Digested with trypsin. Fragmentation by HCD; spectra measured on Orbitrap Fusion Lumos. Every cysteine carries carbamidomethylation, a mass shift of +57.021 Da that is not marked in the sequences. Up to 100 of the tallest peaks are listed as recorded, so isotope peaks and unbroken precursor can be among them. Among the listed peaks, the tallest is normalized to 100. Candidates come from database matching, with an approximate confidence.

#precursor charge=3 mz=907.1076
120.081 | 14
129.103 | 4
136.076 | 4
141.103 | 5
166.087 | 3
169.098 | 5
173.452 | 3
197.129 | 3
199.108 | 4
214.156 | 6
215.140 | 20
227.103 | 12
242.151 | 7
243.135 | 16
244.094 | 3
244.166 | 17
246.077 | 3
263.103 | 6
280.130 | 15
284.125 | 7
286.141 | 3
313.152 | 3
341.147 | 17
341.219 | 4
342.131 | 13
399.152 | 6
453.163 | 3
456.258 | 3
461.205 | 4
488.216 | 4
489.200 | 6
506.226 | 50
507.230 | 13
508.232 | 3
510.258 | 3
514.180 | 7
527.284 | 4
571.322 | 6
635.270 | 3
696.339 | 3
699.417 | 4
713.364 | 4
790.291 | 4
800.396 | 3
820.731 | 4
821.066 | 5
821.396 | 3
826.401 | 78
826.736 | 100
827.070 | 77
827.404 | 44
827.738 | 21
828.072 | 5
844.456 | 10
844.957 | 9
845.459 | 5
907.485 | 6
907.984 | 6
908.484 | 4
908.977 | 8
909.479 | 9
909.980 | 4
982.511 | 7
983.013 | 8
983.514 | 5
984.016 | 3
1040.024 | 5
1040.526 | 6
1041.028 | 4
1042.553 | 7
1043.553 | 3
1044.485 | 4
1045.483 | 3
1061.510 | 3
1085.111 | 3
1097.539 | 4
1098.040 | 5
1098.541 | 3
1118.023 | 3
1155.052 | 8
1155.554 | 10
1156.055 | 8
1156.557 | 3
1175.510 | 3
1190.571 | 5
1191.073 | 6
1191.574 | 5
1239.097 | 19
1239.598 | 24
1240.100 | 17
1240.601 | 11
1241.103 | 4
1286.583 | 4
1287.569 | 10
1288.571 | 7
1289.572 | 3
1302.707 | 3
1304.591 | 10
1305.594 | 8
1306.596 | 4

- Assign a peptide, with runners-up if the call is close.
  IEPADDDFEGSLQFIDEVKGGNVPK (confidence 0.99)

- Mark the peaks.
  [(120.081, "imm F"), (129.103, "y1-H2O"), (215.140, "a2"), (243.135, "b2"), (244.166, "y2"), (284.125, "PAD internal"), (399.152, "PADD internal"), (514.180, "PADDD internal"), (571.322, "y6"), (699.417, "y7"), (826.401, "y23^3+"), (826.736, "y23^3+ isotope"), (827.070, "y23^3+ 2nd isotope"), (827.404, "y23^3+ 3rd isotope"), (844.456, "y16^2+"), (844.957, "y16^2+ isotope"), (845.459, "y16^2+ 2nd isotope"), (908.977, "y17^2+"), (909.479, "y17^2+ isotope"), (909.980, "y17^2+ 2nd isotope"), (982.511, "y18^2+"), (983.013, "y18^2+ isotope"), (983.514, "y18^2+ 2nd isotope"), (984.016, "y18^2+ 3rd isotope"), (1040.024, "y19^2+"), (1040.526, "y19^2+ isotope"), (1041.028, "y19^2+ 2nd isotope"), (1042.553, "y10"), (1043.553, "y10 isotope"), (1097.539, "y20^2+"), (1098.040, "y20^2+ isotope"), (1098.541, "y20^2+ 2nd isotope"), (1155.052, "y21^2+"), (1155.554, "y21^2+ isotope"), (1156.055, "y21^2+ 2nd isotope"), (1156.557, "y21^2+ 3rd isotope"), (1190.571, "y22^2+"), (1191.073, "y22^2+ isotope"), (1191.574, "y22^2+ 2nd isotope"), (1239.097, "y23^2+"), (1239.598, "y23^2+ isotope"), (1240.100, "y23^2+ 2nd isotope"), (1240.601, "y23^2+ 3rd isotope"), (1302.707, "y12")]